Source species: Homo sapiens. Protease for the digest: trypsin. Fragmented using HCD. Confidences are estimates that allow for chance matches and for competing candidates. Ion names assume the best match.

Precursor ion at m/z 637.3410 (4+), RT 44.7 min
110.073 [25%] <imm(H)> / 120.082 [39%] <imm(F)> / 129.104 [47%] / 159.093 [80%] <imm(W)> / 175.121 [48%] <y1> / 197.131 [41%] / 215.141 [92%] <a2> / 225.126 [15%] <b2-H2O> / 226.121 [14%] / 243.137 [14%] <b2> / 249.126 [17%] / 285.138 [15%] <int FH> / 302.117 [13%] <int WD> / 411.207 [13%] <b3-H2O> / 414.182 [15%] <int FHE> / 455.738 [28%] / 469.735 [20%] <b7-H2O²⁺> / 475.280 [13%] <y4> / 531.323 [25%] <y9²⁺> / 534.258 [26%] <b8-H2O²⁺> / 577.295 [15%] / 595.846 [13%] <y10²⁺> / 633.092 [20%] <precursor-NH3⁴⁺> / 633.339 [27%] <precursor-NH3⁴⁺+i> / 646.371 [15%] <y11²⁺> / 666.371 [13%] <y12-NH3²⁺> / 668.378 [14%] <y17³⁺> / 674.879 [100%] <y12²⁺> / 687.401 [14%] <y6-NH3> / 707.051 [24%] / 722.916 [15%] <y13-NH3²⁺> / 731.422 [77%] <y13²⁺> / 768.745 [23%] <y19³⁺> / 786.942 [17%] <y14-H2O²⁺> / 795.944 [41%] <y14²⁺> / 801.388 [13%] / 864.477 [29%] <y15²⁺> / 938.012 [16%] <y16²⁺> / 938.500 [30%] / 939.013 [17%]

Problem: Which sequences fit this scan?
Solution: ELWDKFHELGTEMIITKSGRR
Reliability: 99%

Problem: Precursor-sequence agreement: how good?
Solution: With a calculated m/z of 637.3351, the error comes to +9.3 ppm.

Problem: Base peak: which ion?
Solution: mz=674.879; ion=y12²⁺; description=the last 12 residues (GTEMIITKSGRR), charge 2+

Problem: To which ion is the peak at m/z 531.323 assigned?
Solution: For m/z 531.323, the assignment is y9²⁺: the last 9 residues (MIITKSGRR), charge 2+.

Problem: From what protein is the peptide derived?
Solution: T-box transcription factor TBX20 (TBX20, Q9UMR3), residues 108 to 128.